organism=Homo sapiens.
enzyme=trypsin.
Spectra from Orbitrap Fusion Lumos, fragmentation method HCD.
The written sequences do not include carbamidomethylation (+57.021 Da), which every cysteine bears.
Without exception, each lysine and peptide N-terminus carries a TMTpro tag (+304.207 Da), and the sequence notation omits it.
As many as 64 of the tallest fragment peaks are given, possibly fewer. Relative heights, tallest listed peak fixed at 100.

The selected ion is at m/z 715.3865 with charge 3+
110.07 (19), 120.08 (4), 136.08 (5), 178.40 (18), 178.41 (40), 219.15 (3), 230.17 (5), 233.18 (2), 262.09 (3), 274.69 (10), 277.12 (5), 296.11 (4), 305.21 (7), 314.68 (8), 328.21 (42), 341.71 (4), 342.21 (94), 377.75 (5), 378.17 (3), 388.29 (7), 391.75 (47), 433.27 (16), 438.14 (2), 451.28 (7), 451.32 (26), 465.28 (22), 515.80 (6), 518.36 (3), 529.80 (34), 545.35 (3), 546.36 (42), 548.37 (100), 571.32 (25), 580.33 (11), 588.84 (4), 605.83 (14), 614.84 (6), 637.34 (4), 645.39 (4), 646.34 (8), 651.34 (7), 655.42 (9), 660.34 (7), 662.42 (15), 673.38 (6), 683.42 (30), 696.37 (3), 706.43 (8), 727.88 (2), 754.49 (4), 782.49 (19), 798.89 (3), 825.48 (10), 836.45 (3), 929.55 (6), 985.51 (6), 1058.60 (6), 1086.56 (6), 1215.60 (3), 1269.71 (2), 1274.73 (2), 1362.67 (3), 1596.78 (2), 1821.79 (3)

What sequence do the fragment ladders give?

Converting the precursor at m/z 715.3865 (3+) to neutral mass gives 2143.138 Da.

We read the y series from the C-terminus, starting from water plus a proton (19.018):
y1 451.32: +432.30 = K(+304.21)
y2 548.37: +97.05 = P
y3 662.42: +114.05 = N
y4 825.48: +163.06 = Y
y5 985.51: +160.03 = C(+57.02)
y6 1086.56: +101.05 = T
y7 1215.60: +129.04 = E
y8 1362.67: +147.07 = F
From the last y ion to the intact peptide (MH+): 781.47 = residues left unassigned

For the b series, read from the N-terminus and start from a proton (1.007):
b1 433.27: +432.26 = Q with the terminal +304.21
b2 546.36: +113.09 = L/I
b3 683.42: +137.06 = H
b4 782.49: +99.07 = V
b5 929.55: +147.06 = F
b6 1058.60: +129.05 = E
b? 1596.78: +538.18 = residues left unassigned
Delta mass, final b ion to full peptide (MH+ minus water): 529.35 = perhaps K(+304.21) + P (order unknown)

The peptide matched here is QLHVFETCYNPK; its mass is calculated as 2143.138 Da. The steps do not tell L from I, so the letters chosen there are not shown by the ladders.

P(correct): 0.99
Ion assignments:
- 110.07: Imm-H
- 120.08: Imm-F
- 136.08: Imm-Y
- 262.09: TC internal
- 274.69: y2++
- 277.12: FE internal
- 305.21: cleaved tag
- 342.21: b3++
- 378.17: FET internal
- 391.75: b4++
- 433.27: b1+
- 438.14: CYN internal
- 451.32: y1+
- 465.28: b5++
- 518.36: a2+
- 529.80: b6++
- 546.36: b2+
- 548.37: y2+
- 571.32: b7-H2O++
- 580.33: b7++
- 645.39: y3-NH3+
- 651.34: b8-H2O++
- 655.42: a3+
- 660.34: b8++
- 662.42: y3+
- 683.42: b3+
- 754.49: a4+
- 782.49: b4+
- 798.89: b10++
- 825.48: y4+
- 929.55: b5+
- 985.51: y5+
- 1058.60: b6+
- 1086.56: y6+
- 1215.60: y7+
- 1362.67: y8+
- 1596.78: b10+